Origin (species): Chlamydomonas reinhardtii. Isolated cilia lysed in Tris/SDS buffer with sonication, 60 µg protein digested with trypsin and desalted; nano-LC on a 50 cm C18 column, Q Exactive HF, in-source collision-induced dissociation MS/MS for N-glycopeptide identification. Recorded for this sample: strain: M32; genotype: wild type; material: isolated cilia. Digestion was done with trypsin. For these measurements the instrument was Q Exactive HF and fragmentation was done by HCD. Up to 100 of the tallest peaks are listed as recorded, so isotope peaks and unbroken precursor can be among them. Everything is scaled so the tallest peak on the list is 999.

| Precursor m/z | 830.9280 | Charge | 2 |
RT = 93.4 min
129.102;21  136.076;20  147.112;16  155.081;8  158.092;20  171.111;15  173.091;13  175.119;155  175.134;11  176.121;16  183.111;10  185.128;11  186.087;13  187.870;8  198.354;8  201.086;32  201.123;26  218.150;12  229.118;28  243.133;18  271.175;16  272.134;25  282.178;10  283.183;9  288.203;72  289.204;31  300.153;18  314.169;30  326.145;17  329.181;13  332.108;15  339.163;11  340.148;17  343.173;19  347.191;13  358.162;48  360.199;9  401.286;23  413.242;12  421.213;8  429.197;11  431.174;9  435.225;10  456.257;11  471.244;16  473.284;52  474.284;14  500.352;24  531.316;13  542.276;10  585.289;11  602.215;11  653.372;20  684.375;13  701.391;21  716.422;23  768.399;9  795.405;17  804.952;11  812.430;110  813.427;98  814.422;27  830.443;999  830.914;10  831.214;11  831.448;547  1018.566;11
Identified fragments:
175.119  y1+
288.203  y2+
401.286  y3+
653.372  y5+
768.399  y6+
795.405  y14++
201.086  b2+
314.169  b3+
158.092  y1-NH3+
271.175  y2-NH3+
173.091  a2+
176.121  y1+ iso1
289.204  y2+ iso1
Candidate sequences:
  AELSGGQHLDHDLIR: 99%
Elemental formula: C70H113N23O24
Calculated monoisotopic mass: 1659.8329 Da
Precursor mass error: +5.2 ppm
Specificity: one end was not made by the enzyme
Order taken from the database: S4-L9, H11-D12